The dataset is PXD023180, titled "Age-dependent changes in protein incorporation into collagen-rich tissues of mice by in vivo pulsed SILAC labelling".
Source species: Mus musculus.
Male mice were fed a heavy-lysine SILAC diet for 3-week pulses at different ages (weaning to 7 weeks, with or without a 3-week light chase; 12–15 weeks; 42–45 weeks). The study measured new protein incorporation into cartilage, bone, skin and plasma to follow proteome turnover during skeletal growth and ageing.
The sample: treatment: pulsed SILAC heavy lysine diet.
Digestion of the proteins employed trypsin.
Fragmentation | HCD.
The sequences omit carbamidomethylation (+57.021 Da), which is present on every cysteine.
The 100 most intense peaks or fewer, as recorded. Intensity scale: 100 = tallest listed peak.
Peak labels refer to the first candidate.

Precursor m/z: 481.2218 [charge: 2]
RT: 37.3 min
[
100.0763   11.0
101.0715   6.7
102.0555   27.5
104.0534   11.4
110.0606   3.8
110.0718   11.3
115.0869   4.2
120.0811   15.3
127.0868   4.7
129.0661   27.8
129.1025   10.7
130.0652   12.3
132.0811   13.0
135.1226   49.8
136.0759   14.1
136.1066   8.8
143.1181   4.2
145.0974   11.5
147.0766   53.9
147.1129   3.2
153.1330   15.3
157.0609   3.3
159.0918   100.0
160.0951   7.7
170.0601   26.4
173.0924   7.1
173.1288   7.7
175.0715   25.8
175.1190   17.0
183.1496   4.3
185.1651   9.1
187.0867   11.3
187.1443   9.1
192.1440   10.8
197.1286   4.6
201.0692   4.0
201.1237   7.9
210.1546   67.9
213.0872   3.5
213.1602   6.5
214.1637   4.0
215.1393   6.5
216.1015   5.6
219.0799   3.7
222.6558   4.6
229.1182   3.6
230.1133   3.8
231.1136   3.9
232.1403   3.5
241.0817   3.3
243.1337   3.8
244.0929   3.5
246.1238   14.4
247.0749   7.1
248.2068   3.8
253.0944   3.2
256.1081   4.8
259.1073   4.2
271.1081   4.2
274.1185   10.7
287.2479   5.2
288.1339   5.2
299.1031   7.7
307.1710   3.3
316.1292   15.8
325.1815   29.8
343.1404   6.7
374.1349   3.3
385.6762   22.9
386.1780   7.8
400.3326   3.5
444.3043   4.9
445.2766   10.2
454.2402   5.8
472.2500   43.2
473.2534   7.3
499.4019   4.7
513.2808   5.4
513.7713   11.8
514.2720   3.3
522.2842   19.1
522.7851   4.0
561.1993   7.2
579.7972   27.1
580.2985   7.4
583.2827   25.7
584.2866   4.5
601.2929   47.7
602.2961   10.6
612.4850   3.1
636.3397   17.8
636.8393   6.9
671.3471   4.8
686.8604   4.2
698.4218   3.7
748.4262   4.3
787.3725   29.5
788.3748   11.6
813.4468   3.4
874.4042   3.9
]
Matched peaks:
immonium W: 159.0918
y2: 210.1546
a2: 147.0766
y1-H2O: 135.1226
y5: 601.2929
y4: 472.2500
y3: 325.1815
y6: 787.3725
immonium E: 102.0555
b2: 175.0715
y5-H2O: 583.2827
y6-NH3++: 385.6762
internal WE: 316.1292
y1: 153.1330
immonium F: 120.0811
internal SW-CO: 246.1238
y6 13C: 788.3748
y2-H2O: 192.1440
internal SW: 274.1185
y5 13C: 602.2961
y1-NH3: 136.1066
y6-NH3++ 13C: 386.1780
immonium W 13C: 160.0951
y4 13C: 473.2534
b3-H2O: 343.1404
y4-H2O: 454.2402
internal WE-CO: 288.1339
internal SW-H2O: 256.1081
y5-H2O 13C: 584.2866
y7: 874.4042
b2-H2O: 157.0609
y3-H2O: 307.1710
Peptide call: SSWEFDGK(+6) [99%]
Modifications: a heavy SILAC label on K8 | Elemental formula: C37[13C]6H58N10O15 | Calculated mass: 960.4284 Da | Precursor error: +0.6 ppm | Bond coverage: 7 of 7 | Protein's organism: Mus musculus